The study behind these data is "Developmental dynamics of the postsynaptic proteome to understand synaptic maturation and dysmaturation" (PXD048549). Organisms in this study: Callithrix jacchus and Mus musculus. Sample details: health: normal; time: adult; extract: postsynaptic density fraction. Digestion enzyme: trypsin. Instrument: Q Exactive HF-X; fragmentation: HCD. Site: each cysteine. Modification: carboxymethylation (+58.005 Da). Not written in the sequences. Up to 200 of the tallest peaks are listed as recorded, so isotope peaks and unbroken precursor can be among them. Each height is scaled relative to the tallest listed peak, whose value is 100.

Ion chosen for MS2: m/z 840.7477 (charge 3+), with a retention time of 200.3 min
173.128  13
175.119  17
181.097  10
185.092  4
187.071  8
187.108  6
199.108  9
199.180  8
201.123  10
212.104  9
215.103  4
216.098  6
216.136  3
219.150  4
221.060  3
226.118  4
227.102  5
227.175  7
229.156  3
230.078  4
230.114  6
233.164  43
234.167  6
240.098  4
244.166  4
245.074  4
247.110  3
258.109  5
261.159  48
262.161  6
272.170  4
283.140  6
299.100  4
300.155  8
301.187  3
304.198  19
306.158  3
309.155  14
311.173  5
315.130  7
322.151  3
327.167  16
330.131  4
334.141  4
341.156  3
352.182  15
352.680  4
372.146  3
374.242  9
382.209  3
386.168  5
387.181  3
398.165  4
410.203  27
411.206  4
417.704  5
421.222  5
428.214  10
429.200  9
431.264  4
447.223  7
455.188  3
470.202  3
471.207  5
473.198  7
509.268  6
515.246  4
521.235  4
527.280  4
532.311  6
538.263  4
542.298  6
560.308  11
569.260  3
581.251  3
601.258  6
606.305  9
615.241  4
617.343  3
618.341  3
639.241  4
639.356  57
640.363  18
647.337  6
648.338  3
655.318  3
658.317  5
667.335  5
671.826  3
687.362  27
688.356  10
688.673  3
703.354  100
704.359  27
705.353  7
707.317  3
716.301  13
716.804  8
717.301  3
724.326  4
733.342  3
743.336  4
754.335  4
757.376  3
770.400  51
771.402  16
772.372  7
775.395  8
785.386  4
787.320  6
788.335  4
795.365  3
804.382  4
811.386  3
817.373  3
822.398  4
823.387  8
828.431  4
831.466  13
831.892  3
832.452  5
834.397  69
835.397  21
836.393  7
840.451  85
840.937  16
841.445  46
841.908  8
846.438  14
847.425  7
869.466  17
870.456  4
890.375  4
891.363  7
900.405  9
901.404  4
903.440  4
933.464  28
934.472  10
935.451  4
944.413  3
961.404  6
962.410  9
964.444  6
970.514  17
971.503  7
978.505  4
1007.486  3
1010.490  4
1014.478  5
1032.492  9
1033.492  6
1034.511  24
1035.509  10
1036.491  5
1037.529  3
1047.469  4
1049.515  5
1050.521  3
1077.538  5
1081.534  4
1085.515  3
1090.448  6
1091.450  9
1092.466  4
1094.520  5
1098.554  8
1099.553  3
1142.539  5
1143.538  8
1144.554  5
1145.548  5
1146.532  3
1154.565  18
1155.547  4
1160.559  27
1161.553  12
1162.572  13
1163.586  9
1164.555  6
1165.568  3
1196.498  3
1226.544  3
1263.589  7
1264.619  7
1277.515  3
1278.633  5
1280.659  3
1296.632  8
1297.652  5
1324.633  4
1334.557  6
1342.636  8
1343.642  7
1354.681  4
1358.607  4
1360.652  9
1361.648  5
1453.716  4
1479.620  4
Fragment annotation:
m/z 703.354: y6
m/z 834.397: y7
m/z 639.356: y6-CH4SO
m/z 770.400: y7-CH4SO
m/z 261.159: b2
m/z 233.164: a2
m/z 933.464: y8
m/z 704.359: y6 13C
m/z 1160.559: b11
m/z 1034.511: y9
m/z 835.397: y7 13C
m/z 640.363: y6-CH4SO 13C
m/z 869.466: y8-CH4SO
m/z 175.119: y1
m/z 970.514: y9-CH4SO
m/z 327.167: int. QPT
m/z 771.402: y7-CH4SO 13C
m/z 352.182: y6 2+
m/z 309.155: int. QPT-H2O
m/z 846.438: b8
m/z 173.128: int. TV-CO
m/z 1162.572: y10
m/z 1161.553: b11 13C
m/z 560.308: b5
m/z 428.214: int. PTQT
m/z 181.097: int. PT-H2O
m/z 201.123: int. TV
m/z 1035.509: y9 13C
m/z 934.472: y8 13C
m/z 1032.492: b10
m/z 374.242: b3
m/z 1360.652: y12
m/z 199.108: int. PT
m/z 212.104: int. TQ-H2O
m/z 606.305: y5
m/z 300.155: int. IGE
m/z 187.071: int. GE
m/z 199.180: int. II-CO
m/z 1143.538: b11-NH3
m/z 775.395: b7
m/z 836.393: y7 13C2
m/z 227.175: int. II
m/z 315.130: int. GEQ
m/z 542.298: b5-H2O
m/z 283.140: int. PGQ
m/z 532.311: a5
m/z 234.167: a2 13C
m/z 230.114: int. TQ
m/z 216.098: int. SQ
m/z 262.161: b2 13C
m/z 647.337: b6
m/z 1033.492: b10 13C
m/z 1361.648: y12 13C
m/z 1036.491: y19-H2O 2+
m/z 386.168: int. QAGE
m/z 258.109: int. EQ
m/z 1014.478: b10-H2O
m/z 417.704: y7 2+
m/z 1142.539: b11-H2O
m/z 421.222: y3
m/z 658.317: int. PTQTVM
m/z 226.118: int. QP
m/z 527.280: int. PTQTV
m/z 352.680: y6 2+ 13C
m/z 431.264: b4
m/z 240.098: int. EQ-H2O
m/z 828.431: b8-H2O
m/z 648.338: b6 13C
m/z 382.209: int. PGQV
m/z 817.373: y7-NH3
m/z 247.110: int. VM(ox)
m/z 322.151: y2
m/z 671.826: y12-H2O 2+
Interpretation: FIIGESQAGEQPTQTVMPGQVM(ox)R (prob. 99%)
Mods: oxidation on M22
Molecular formula: C107H174N30O36S2
Calculated mass: 2519.2148 Da
Error: +2.5 ppm
Explained intensity: 55%
Bonds covered: 18 of 22
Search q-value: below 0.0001
Precursor neutral mass: 2519.221 Da
Order not shown by the fragments: F1-I2, G9-E10, P12-T13, G19-Q20